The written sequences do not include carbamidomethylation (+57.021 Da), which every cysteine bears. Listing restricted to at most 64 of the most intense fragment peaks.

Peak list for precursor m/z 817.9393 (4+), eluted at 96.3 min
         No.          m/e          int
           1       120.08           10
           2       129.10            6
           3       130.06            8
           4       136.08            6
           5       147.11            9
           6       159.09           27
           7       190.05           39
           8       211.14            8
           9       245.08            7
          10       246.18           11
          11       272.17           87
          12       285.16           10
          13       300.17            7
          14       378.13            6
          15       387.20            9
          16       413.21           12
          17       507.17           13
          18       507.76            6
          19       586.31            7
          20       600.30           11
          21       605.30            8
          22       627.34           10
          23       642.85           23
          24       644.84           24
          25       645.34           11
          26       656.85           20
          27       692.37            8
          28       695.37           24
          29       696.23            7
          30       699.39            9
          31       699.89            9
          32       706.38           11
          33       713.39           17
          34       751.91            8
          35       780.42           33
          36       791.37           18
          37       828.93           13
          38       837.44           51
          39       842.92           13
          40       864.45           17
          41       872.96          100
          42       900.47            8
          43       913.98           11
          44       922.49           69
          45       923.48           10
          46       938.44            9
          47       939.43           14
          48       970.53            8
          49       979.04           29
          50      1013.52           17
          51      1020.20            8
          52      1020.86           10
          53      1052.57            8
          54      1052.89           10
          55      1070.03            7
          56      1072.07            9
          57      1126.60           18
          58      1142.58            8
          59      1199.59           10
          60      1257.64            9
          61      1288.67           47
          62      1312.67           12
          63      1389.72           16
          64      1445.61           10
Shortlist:
1. IPSDITKEELWLVANGLTPTSEREETLVK | 99%
PTMs: none; Chemical formula: C145H238N36O49; Calculated monoisotopic mass: 3267.7238 Da; Matched intensity: 61%; Bond coverage: 17 of 28; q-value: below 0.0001; Source protein: Inositol polyphosphate-related phosphatase domain-containing protein (TGME49_202200, S8GNW3); Location: 257-285; Measured neutral mass: 3267.728 Da; Order taken from the database: S3-D4, I5-T6, P19-L27
Peaks accounted for: 129.10 y1-H2O | 147.11 y1 | 159.09 imm. W | 211.14 b2 | 246.18 y2 | 285.16 int VAN | 300.17 int LW | 413.21 b4 | 627.34 b6 | 644.84 y11++ | 656.85 b11++ | 695.37 y12++ | 713.39 b12++ | 751.91 y13++ | 780.42 y14++ | 828.93 y15-NH3++ | 837.44 y15++ | 864.45 y16-NH3++ | 872.96 y16++ | 913.98 y17-NH3++ | 922.49 y17++ | 970.53 y18-NH3++ | 979.04 y18++ | 1013.52 b9 | 1020.20 y27+++ | 1052.57 y28+++ | 1072.07 y19++ | 1126.60 b10 | 1257.64 y22++ | 1288.67 y11 | 1312.67 b11 | 1389.72 y12

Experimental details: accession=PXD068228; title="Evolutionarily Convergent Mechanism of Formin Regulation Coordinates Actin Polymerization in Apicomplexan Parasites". The sample material stems from Toxoplasma gondii ME49. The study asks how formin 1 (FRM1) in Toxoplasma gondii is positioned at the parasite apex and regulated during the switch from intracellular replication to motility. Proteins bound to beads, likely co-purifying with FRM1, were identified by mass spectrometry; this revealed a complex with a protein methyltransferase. The peptides result from digestion with trypsin. Data acquired on Orbitrap Eclipse.